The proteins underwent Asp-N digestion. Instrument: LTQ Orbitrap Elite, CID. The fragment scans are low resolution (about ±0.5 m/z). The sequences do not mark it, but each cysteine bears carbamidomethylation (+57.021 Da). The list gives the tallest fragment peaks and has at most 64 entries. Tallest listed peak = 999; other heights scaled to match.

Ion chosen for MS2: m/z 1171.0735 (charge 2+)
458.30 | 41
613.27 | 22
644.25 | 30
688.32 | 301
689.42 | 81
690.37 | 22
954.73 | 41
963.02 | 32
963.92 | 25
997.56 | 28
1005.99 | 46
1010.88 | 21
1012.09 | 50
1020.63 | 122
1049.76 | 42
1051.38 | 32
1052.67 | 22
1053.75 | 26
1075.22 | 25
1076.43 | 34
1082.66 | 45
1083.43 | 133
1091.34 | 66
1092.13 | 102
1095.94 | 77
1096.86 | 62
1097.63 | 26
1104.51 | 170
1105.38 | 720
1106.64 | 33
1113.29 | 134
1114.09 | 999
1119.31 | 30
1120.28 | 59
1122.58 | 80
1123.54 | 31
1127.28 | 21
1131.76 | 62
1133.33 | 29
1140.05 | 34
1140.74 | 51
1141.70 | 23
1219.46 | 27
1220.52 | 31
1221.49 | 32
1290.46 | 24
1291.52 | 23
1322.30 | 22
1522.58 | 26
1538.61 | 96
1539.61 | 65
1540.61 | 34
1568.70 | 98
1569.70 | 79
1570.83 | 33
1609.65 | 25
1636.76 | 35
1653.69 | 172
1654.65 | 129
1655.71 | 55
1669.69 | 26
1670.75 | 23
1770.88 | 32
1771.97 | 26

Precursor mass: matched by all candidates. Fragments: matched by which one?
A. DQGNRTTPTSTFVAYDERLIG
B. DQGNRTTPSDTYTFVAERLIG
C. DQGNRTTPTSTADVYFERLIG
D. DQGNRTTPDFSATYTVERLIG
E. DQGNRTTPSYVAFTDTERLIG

E, DQGNRTTPSYVAFTDTERLIG.

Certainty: 99%
Peak identities: 458.30 is y_4 | 688.32 is y_6 | 1051.38 is y_9 | 1122.58 is y_10 | 1221.49 is y_11 | 1568.70 is y_14 | 1669.69 is y_15 | 1770.88 is y_16 | 1113.29 is y_20++ | 1219.46 is b_11 | 1290.46 is b_12 | 1538.61 is b_14 | 1653.69 is b_15 | 1020.63 is b_18++ | 1636.76 is b_15-NH3 | 644.25 is a_6 | 1104.51 is y_10-H2O or y_20-H2O++ | 689.42 is y_6 isotope | 1123.54 is y_10 isotope | 1291.52 is b_12 isotope | 1539.61 is b_14 isotope | 1569.70 is y_14 isotope | 1654.65 is b_15 isotope | 1670.75 is y_15 isotope | 1771.97 is y_16 isotope